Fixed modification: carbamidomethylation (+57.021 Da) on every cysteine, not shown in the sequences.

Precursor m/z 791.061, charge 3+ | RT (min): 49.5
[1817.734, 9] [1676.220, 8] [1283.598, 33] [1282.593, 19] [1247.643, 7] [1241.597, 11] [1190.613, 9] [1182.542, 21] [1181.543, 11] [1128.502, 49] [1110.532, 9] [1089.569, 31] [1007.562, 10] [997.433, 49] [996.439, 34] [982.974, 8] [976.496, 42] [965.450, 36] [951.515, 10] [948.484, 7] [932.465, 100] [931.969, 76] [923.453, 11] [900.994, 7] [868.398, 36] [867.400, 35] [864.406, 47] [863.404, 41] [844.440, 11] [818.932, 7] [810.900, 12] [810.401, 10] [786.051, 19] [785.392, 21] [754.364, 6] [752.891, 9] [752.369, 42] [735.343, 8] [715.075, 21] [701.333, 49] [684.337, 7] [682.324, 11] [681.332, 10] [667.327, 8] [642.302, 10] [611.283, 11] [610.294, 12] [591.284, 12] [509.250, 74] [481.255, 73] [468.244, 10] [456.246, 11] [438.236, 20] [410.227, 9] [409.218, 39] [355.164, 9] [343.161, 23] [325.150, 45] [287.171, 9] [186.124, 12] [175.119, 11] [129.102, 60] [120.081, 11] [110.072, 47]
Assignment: (-17.03)-QLFHPEQLITGKEDAASNYAR, 99%
Modified residues: cyclisation to pyroglutamate on the N-terminus
Formula: C105H159N29O34
Calculated mass: 2370.1604 Da
Bonds covered: 14 of 20
Neutral mass: 2370.161 Da
Residues the ladder does not order: Q1-H4, P5-E6, S17-N18, Y19-A20
Peak assignments: [(110.072, "imm H"), (120.081, "imm F"), (175.119, "y1"), (186.124, "int. GK"), (287.171, "int. TGK"), (355.164, "b3-NH3"), (409.218, "y3"), (468.244, "int. PEQL"), (481.255, "a4"), (509.250, "b4"), (591.284, "y11 2+"), (610.294, "y5"), (681.332, "y6"), (735.343, "b6"), (752.369, "y7"), (752.891, "b13 2+"), (785.392, "precursor-NH3 3+"), (810.401, "b14 2+"), (810.900, "b14 2+ M+1"), (818.932, "y15 2+"), (863.404, "b7"), (867.400, "y8"), (868.398, "y8 M+1"), (923.453, "y17-NH3 2+"), (931.969, "y17 2+"), (932.465, "y17 2+ M+1"), (976.496, "b8"), (996.439, "y9"), (1089.569, "b9"), (1181.543, "y11"), (1190.613, "b10"), (1247.643, "b11"), (1282.593, "y12")]

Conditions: This sample is of Homo sapiens origin. Digestion: trypsin. Ion dissociation was performed by HCD.